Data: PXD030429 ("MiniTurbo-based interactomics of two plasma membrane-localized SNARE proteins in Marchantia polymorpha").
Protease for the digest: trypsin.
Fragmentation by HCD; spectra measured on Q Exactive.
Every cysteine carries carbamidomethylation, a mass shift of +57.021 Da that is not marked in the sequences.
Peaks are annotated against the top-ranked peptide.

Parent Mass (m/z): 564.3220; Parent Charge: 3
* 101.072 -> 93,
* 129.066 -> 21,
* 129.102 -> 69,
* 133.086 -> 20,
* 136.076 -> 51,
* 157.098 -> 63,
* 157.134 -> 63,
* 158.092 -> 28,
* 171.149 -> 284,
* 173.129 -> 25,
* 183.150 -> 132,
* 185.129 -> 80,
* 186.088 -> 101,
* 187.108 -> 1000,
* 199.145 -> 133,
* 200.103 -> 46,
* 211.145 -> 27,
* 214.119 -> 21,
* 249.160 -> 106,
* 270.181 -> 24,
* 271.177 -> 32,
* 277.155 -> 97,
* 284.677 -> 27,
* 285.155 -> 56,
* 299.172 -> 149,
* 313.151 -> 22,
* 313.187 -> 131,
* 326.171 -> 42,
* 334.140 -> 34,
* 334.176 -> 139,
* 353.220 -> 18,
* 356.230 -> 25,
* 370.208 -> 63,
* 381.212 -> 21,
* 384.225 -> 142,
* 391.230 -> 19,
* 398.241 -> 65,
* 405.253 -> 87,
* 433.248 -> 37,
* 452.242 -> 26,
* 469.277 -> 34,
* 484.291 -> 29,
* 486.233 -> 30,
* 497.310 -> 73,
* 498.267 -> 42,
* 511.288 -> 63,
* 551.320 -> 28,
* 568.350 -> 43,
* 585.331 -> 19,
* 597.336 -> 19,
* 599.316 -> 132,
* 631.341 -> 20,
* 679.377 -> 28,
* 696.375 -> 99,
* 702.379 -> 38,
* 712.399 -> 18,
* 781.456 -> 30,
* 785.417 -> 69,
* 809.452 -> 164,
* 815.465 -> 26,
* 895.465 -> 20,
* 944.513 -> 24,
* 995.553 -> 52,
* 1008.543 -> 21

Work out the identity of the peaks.
187.108,y2 +PA
785.417,y8
995.553,y10 +PI
199.145,b2 +VV
313.187,b3 +N
384.225,b4 +A
497.310,b5 +L
568.350,b6 +A
551.320,b6-NH3
679.377,b7-NH3
171.149,a2
356.230,a4
157.134,AL-CO internal
158.092,NA-CO internal
183.150,PI-CO internal
185.129,AL internal
186.088,NA internal
200.103,AQ internal
211.145,PI internal
214.119,VN internal
285.155,VNA internal
299.172,NAL internal
326.171,PID internal
370.208,NALA internal
398.241,VNAL internal
511.288,PIDGK internal
101.072,immonium Q

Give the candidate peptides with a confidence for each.
VVNALAQPIDGKGQIPA (confidence 0.99)